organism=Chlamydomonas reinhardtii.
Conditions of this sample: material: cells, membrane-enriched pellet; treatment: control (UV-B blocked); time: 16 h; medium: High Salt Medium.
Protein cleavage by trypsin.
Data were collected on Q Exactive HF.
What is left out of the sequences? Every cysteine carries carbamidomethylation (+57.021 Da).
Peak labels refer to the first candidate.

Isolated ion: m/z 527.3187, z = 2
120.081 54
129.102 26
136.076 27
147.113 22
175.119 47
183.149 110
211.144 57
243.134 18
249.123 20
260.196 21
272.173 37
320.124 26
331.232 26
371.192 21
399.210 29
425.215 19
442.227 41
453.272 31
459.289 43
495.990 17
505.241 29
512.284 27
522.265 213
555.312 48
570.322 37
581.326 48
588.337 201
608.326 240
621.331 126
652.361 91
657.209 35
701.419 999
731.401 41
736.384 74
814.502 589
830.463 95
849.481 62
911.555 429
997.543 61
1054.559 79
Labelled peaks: 129.102 [y1-H2O]; 147.113 [y1]; 183.149 [int. PL-CO]; 211.144 [int. PL]; 243.134 [int. LE]; 260.196 [y2]; 331.232 [y3]; 371.192 [int. LEQ]; 442.227 [int. LEQA]; 453.272 [int. PLLE]; 459.289 [y4]; 570.322 [y5-H2O]; 581.326 [int. PLLEQ]; 588.337 [y5]; 701.419 [y6]; 814.502 [y7]; 911.555 [y8]
Proposed sequence: AAPLLEQALK (confidence 99%)
Mods: none | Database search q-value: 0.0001 | Source protein: Uncharacterized protein (CHLRE_12g558600v5, A0A2K3D5P3) | Protein positions: 224-233 | Organism: Chlamydomonas reinhardtii